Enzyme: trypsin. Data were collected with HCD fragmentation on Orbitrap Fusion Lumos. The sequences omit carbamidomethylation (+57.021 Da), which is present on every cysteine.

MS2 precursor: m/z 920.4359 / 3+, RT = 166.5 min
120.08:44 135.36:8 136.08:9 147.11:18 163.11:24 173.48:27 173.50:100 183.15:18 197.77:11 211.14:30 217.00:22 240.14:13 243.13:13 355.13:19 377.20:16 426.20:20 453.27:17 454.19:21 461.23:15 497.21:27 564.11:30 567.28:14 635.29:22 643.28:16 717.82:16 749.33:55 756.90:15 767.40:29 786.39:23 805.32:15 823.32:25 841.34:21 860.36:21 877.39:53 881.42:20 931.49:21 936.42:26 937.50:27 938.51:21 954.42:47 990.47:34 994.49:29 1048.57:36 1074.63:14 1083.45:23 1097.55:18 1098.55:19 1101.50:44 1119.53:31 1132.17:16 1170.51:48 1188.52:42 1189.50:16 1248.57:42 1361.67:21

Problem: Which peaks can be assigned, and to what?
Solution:
* 147.11 = y1 +K
* 377.20 = y3 +TE
* 635.29 = y5 +EE
* 749.33 = y6 +N
* 877.39 = y7 +Q
* 990.47 = y8 +L
* 1119.53 = y9 +E
* 1248.57 = y10 +E
* 1361.67 = y11 +I
* 786.39 = y13^2 +PL
* 841.34 = b8
* 954.42 = b9 +L
* 1101.50 = b10 +F
* 1188.52 = b11 +S
* 643.28 = b12^2 +P
* 860.36 = y7-NH3
* 823.32 = b8-H2O
* 936.42 = b9-H2O
* 1170.51 = b11-H2O
* 183.15 = int. PL-CO
* 211.14 = int. PL
* 243.13 = int. IE
* 453.27 = int. PLIE
* 120.08 = imm(F)

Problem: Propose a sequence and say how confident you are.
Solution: EHGAETDTLFSPLIEELQNEETEK, 99%